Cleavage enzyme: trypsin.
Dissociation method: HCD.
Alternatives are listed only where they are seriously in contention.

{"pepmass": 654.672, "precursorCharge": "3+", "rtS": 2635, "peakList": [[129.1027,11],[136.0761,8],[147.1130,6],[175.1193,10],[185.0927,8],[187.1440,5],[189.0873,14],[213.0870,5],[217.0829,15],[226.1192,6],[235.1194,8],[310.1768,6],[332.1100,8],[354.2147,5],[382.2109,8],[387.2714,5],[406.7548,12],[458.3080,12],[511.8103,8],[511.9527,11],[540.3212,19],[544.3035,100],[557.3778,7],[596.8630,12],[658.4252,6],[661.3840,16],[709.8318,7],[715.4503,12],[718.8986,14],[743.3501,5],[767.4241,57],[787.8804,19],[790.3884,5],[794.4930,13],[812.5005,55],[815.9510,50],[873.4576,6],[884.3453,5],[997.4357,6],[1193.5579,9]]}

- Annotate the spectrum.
  y1 175.1193, a2 189.0873, b2 217.0829, b3 332.1100, y9++ 511.8103, y10++ 540.3212, y15+++ 544.3035, y11++ 596.8630, y12++ 661.3840, y13++ 718.8986, y14++ 767.4241, y15++ 815.9510, y16++ 873.4576

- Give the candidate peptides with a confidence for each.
  SEDPPDELGPPLAERALR (confidence 0.99)